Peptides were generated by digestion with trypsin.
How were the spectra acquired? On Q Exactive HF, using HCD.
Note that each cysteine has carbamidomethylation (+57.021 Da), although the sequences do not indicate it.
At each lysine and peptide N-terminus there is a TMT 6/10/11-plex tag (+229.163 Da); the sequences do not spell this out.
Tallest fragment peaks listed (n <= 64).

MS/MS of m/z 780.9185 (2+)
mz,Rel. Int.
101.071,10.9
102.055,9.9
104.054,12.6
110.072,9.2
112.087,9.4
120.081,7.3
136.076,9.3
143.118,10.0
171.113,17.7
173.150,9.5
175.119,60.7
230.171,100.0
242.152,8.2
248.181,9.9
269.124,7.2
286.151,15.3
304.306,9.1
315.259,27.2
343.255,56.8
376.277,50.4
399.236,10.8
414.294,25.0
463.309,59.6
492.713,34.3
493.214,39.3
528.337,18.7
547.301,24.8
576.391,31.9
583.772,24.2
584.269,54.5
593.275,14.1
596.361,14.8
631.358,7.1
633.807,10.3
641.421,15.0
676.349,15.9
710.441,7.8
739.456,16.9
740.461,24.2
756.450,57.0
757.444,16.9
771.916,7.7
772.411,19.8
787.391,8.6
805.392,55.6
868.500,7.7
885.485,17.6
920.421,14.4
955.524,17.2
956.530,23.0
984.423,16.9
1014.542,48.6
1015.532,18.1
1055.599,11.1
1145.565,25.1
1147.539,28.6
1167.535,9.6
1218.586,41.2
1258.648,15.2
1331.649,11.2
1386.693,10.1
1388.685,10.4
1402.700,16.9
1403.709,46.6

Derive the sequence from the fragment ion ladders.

Charge 2+ and m/z 780.9185 put the neutral mass of the precursor at 1559.822 Da.

y series, C-terminal residue first, counted from water plus a proton (19.018):
y1 175.119: +156.101 = R
y ion 547.301: +372.182 = a stretch that the mass alone does not identify
y ion 676.349: +129.048 = E
y ion 805.392: +129.043 = E
y ion 920.421: +115.029 = D
y ion 1147.539: +227.118 = a gap that may be L/I + N, or Q + V (this step gives no order)
y ion 1218.586: +71.047 = A
From: last y ion; to: whole peptide (MH+); difference: 342.24 = L/I with the terminal +229.16

b ions read from the N-terminal end; the starting point is a proton (1.007):
b1 343.255: +342.248 = L/I with the terminal +229.16
b2 414.294: +71.039 = A
b3 528.337: +114.043 = N
b4 641.421: +113.084 = L/I
b5 756.450: +115.029 = D
b6 885.485: +129.035 = E
b7 1014.542: +129.057 = E
b8 1145.565: +131.023 = M
b9 1258.648: +113.083 = L/I
What remains between the final b ion and the whole peptide (MH+, less water)? 284.17 = a gap that may be Q + R (this step gives no order)

Between the cleavages of b 1258.648 and y 175.119, by the precursor mass: 128.07 = Q

Peptide: LANIDEEMLQR | calculated mass: 1559.818 Da. These steps cannot tell L from I.

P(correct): 0.99
Ion assignments: 175.119 is y1 | 547.301 is y4 | 676.349 is y5 | 805.392 is y6 | 920.421 is y7 | 1147.539 is y9 | 1218.586 is y10 | 343.255 is b1 | 414.294 is b2 | 528.337 is b3 | 641.421 is b4 | 756.450 is b5 | 885.485 is b6 | 1014.542 is b7 | 1145.565 is b8 | 1258.648 is b9 | 286.151 is y2-17 | 399.236 is y3-17 | 787.391 is y6-18 | 315.259 is a1 | 771.916 is parent-18^2+ | 772.411 is parent-17^2+ | 242.152 is internal LQ | 101.071 is imm. Q | 102.055 is imm. E | 104.054 is imm. M | 112.087 is imm. R-17 | 230.171 is cleaved tag